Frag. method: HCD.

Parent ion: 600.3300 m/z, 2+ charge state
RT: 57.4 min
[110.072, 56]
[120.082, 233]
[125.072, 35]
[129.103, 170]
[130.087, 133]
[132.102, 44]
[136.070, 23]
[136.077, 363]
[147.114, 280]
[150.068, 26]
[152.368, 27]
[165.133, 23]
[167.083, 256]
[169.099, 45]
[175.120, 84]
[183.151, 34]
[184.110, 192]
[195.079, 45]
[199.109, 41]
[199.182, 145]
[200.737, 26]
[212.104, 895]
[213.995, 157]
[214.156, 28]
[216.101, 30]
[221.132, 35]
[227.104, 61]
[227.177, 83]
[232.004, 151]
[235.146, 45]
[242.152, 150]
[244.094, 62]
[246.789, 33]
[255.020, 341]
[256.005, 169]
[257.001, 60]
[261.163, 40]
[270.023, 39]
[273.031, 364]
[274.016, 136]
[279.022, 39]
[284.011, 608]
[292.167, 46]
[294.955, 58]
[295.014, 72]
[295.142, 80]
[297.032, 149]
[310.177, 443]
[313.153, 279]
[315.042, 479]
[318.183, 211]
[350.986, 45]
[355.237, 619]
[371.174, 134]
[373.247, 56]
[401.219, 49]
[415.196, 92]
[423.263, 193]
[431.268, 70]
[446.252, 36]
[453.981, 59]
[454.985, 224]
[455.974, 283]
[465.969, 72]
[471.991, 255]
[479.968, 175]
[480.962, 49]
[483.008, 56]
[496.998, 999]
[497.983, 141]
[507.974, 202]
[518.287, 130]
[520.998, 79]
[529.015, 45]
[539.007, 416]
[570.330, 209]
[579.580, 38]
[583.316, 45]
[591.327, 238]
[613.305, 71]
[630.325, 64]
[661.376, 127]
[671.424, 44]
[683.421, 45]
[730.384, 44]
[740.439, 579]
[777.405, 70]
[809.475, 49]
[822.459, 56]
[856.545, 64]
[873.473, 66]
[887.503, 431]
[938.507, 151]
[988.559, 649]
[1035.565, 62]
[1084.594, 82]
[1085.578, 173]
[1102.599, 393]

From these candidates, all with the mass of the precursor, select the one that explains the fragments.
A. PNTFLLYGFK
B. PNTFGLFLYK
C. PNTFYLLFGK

Candidate B: PNTFGLFLYK. The b and y ions that match come to 7 for A, 13 for B and 7 for C.

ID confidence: 99%
Labelled peaks: 120.082 imm(F); 129.103 y1-H2O+; 130.087 y1-NH3+; 136.077 imm(Y); 147.114 y1+; 184.110 a2+; 195.079 b2-NH3+; 212.104 b2+; 292.167 y2-H2O+; 295.142 b3-H2O+; 310.177 y2+; 313.153 b3+; 318.183 int. FGL; 423.263 y3+; 431.268 int. GLFL; 570.330 y4+; 591.327 p-H2O++; 613.305 b6-NH3+; 630.325 b6+; 683.421 y5+; 740.439 y6+; 777.405 b7+; 887.503 y7+; 988.559 y8+; 1084.594 y9-H2O+; 1085.578 y9-NH3+; 1102.599 y9+